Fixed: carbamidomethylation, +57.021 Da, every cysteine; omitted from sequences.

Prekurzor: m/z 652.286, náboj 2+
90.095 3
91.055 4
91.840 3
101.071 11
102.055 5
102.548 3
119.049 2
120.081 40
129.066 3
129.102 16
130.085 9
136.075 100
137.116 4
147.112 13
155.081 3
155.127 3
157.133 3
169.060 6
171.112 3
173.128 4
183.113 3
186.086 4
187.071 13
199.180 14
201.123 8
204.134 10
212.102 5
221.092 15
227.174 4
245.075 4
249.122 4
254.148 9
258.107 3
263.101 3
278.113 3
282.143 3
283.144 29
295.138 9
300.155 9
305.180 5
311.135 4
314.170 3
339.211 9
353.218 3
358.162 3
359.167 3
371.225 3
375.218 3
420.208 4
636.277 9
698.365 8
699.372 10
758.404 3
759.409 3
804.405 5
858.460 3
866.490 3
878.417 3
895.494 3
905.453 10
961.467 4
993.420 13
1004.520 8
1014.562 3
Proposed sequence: YFDEISQ(deam)DTGK
Confidence: high, 99%
Also possible: nothing close
Modifications: deamidation on Q7; Calculated monoisotopic mass: 1302.5616 Da; Intensity explained: 55%; Bond coverage: 7 of 10; Organism: Homo sapiens
Labelled peaks:
  102.06 E immonium
  120.08 F immonium
  129.10 y1-H2O
  130.09 y1-NH3
  136.08 Y immonium
  147.11 y1
  173.13 int. IS-CO
  183.11 int. IS-H2O
  201.12 int. IS
  204.13 y2
  245.08 int. DE
  263.10 int. FD
  283.14 a2
  305.18 y3
  311.14 b2
  358.16 int. DEI
  420.21 y4
  636.28 y6
  878.42 y8
  993.42 y9

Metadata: Sample organism: Homo sapiens. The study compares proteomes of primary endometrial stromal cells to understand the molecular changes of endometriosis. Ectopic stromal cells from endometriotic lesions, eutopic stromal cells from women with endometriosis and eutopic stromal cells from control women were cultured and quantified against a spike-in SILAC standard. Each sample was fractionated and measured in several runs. Sample details: material: eutopic endometrial stromal cells; clinical group: control (no endometriosis); method: SILAC spike-in standard, Q Exactive LC-MS/MS. The protease used was trypsin. Fragmentation mode: HCD.